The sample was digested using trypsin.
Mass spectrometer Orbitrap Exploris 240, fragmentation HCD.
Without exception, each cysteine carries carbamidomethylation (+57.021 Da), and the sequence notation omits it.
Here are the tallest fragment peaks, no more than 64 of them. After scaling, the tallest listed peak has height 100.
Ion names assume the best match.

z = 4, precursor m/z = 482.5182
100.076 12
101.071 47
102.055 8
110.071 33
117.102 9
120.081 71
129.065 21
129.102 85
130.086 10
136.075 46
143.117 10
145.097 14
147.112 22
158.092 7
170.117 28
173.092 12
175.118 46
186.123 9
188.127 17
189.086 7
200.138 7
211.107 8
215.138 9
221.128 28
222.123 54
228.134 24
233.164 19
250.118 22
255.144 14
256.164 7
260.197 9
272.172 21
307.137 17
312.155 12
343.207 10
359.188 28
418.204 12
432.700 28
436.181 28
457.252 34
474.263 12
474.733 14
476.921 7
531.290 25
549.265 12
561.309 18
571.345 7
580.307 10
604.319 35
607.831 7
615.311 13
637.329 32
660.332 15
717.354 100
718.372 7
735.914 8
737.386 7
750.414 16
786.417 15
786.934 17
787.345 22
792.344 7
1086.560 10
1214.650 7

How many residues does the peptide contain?
It has 19 residues.

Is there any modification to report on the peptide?
Modifications to report: none.

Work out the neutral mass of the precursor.
1926.044 Da, i.e. (m/z − 1.00728) × 4.

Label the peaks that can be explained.
175.118 -> y1 | 272.172 -> y2 | 343.207 -> y3 | 457.252 -> y4 | 604.319 -> y5 | 1086.560 -> y10 | 1214.650 -> y11 | 607.831 -> y11 2+ | 129.065 -> b2 | 228.134 -> b3 | 735.914 -> b15 2+ | 158.092 -> y1-NH3 | 255.144 -> y2-NH3 | 786.417 -> y7-H2O | 101.071 -> a2 | 200.138 -> a3 | 120.081 -> immonium F

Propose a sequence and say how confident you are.
1. GAVQTAGKKGPQSLFNAPR - firm

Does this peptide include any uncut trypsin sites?
Number missed: 2, directly after K8 and K9.

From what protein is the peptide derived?
28S rRNA (cytosine(4447)-C(5))-methyltransferase (NOP2, P46087), residues 84 to 102.

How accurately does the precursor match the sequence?
With a calculated m/z of 482.5182, the error comes to +0.1 ppm.

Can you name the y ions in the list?
y1, y2, y3, y4, y5, y10 and y11.